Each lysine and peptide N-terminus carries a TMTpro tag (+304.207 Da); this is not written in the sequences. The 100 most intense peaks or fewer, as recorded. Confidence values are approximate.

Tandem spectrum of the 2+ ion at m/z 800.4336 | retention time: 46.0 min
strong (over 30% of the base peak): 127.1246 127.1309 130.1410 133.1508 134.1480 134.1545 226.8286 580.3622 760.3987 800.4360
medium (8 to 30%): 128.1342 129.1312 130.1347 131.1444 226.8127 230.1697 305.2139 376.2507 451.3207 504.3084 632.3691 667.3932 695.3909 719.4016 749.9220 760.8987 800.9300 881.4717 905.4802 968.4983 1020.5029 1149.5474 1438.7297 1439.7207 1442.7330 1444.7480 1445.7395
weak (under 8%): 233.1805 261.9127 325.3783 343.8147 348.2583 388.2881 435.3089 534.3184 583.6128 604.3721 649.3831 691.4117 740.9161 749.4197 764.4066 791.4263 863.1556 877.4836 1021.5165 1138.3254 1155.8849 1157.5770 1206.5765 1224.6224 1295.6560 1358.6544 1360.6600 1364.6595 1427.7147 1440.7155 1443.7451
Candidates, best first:
- AQQSWN[Deamidated]EK (confident, 99%)
Modified residues: deamidation on N6 | Share of listed intensity explained: 66% | Measured neutral mass: 1598.853 Da
Peak labels: 127.1246 [tag reporter], 127.1309 [tag reporter], 128.1342 [tag reporter], 129.1312 [tag reporter], 130.1347 [tag reporter], 130.1410 [tag reporter], 131.1444 [tag reporter], 133.1508 [tag reporter], 134.1480 [tag reporter], 134.1545 [tag reporter], 305.2139 [intact tag], 348.2583 [a1], 376.2507 [b1], 451.3207 [y1], 504.3084 [b2], 580.3622 [y2], 604.3721 [a3], 632.3691 [b3], 695.3909 [y3], 719.4016 [b4], 791.4263 [p-H2O^2], 800.4360 [p^2], 877.4836 [a5], 881.4717 [y4], 905.4802 [b5], 968.4983 [y5], 1020.5029 [b6], 1149.5474 [b7], 1224.6224 [y7]

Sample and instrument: Protease for the digest: trypsin. These spectra were measured on Orbitrap Fusion Lumos.